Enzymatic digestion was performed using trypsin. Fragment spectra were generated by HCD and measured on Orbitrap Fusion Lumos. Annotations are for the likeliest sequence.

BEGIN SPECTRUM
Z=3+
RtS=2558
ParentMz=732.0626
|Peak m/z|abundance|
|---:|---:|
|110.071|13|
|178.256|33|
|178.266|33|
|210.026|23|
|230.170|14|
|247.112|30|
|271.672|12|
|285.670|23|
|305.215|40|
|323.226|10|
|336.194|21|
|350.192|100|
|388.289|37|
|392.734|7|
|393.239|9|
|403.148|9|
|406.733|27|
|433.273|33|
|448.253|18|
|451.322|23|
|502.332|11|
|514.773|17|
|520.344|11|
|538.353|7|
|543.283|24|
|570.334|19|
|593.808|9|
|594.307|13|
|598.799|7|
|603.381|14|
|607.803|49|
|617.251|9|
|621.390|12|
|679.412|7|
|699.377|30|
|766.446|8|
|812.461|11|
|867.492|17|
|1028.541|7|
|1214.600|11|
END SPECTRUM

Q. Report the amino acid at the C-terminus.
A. M, methionine.

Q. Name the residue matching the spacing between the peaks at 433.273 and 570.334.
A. The spacing of 137.061 matches histidine (H), whose residue mass is 137.059.

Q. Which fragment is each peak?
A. b3²⁺ 350.192 | b8²⁺ 607.803 | cleaved tag 305.215 | b1 433.273 | y2 247.112 | b3 699.377 | b4²⁺ 406.733 | b7²⁺ 543.283 | b2²⁺ 285.670 | b2 570.334 | b5-H2O²⁺ 448.253 | b6²⁺ 514.773 | y5 867.492 | TSK[TMTpro]-H2O internal 603.381 | imm. H 110.071 | TSK[TMTpro] internal 621.390 | b4 812.461 | SK[TMTpro]-H2O internal 502.332 | b8 1214.600 | SK[TMTpro] internal 520.344 | TDGE internal 403.148 | y4 766.446 | b8-H2O²⁺ 598.799 | b6 1028.541 | y3 679.412

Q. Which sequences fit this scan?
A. [TMTpro]-QHEITDGEITSK[TMTpro]PM
Confidence in the match: confident, 99%
Next best: none found

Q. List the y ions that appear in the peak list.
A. y2, y3, y4 and y5.